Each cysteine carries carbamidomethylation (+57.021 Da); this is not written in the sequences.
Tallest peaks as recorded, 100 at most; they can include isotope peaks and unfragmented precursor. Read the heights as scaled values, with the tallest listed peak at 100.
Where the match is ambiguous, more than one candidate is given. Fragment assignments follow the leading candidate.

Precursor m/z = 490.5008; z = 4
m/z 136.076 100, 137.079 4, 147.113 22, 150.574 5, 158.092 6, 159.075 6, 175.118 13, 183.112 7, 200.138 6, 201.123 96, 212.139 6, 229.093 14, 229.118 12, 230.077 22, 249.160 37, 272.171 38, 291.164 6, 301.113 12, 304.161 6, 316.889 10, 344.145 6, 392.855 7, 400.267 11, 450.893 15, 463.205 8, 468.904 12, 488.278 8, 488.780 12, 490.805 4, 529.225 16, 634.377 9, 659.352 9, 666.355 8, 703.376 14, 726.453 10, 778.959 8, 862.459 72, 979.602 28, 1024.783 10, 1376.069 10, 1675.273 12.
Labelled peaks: y1 = 175.118 | y2 = 272.171 | y3 = 400.267 | y5 = 634.377 | y8 = 862.459 | y9²⁺ = 488.278 | b2 = 229.118 | b3 = 344.145 | b5 = 529.225 | y1-NH3 = 158.092 | a2 = 201.123 | internal-NN = 229.093 | internal-DN = 230.077 | internal-DNA = 301.113
ID: DLDNALNNNIGNGPHKPR
Confidence in the match: 99%
PTMs: none; Calculated monoisotopic mass: 1957.9718 Da; Mass error: +1.2 ppm; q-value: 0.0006; Protein match: Chromo domain-containing protein (GSPATT00001349001, A0CWH9); Residues: 118-135; Order not shown by the fragments: D1-L2, N4-A5, L6-N9, G11-G13, P14-H15

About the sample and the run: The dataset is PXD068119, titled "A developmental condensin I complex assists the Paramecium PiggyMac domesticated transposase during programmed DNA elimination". Sample organism: Paramecium tetraurelia. Enzyme used for proteolysis: trypsin. Source instrument: timsTOF Pro 2.